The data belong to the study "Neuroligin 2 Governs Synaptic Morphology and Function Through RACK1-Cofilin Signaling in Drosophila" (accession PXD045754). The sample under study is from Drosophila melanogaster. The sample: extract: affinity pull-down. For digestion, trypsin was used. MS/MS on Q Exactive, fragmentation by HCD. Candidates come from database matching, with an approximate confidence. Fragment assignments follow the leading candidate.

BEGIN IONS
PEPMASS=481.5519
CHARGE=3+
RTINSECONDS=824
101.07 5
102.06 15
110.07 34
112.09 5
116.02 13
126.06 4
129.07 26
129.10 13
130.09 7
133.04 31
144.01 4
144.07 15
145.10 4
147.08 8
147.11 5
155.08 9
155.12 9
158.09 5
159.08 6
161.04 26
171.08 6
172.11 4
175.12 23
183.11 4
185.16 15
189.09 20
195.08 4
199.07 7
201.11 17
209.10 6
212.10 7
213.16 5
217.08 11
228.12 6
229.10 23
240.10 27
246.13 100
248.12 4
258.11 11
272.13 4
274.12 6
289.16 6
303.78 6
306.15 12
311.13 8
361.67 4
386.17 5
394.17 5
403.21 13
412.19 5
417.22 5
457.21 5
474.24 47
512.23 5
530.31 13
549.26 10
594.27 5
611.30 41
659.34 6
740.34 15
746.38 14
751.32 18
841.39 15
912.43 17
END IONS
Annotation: 175.12 y1 +R, 289.16 y2 +N, 403.21 y3 +N, 474.24 y4 +A, 611.30 y5 +H, 306.15 y5²⁺, 740.34 y6 +E, 841.39 y7 +T, 912.43 y8 +A, 274.12 b2 +C[+57.0215]I, 158.09 y1-NH3, 272.13 y2-NH3, 386.17 y3-NH3, 457.21 y4-NH3, 594.27 y5-NH3, 361.67 y6-H2O²⁺, 512.23 y9-NH3²⁺, 133.04 a1, 246.13 a2, 209.10 int. HA, 240.10 int. EQ-H2O, 258.11 int. EQ, 101.07 Imm-Q, 102.06 Imm-E, 110.07 Imm-H, 112.09 Imm-R-NH3
Possible peptides:
* C[+57.0215]IEQATEHANNR (0.99)
Molecular formula: C56H91N21O22S; Monoisotopic mass: 1441.6368 Da; Matched intensity: 55%; Backbone bonds with an ion: 9 of 11; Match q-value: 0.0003; Precursor neutral mass: 1441.634 Da; Stretches of unproven order: C1-I2, E3-Q4